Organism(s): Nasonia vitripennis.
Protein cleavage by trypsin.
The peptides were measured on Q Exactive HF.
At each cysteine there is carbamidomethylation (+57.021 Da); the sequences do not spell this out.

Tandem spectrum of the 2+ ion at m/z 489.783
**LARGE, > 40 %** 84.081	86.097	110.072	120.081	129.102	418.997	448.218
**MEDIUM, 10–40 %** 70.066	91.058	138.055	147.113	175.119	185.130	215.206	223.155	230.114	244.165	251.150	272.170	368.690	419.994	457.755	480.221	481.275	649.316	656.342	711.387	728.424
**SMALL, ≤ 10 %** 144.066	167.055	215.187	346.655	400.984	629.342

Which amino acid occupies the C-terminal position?
R, that is, arginine.

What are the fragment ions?
70.066 is Imm-P | 86.097 is Imm-L/I | 110.072 is Imm-H | 175.119 is y1 | 223.155 is a2 | 251.150 is b2 | 272.170 is y2 | 481.275 is precursor-NH3^2 | 629.342 is y5 | 711.387 is y6-NH3 | 728.424 is y6

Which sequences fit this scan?
HLVSNRPR
Reliability: 95%
Other possibilities: -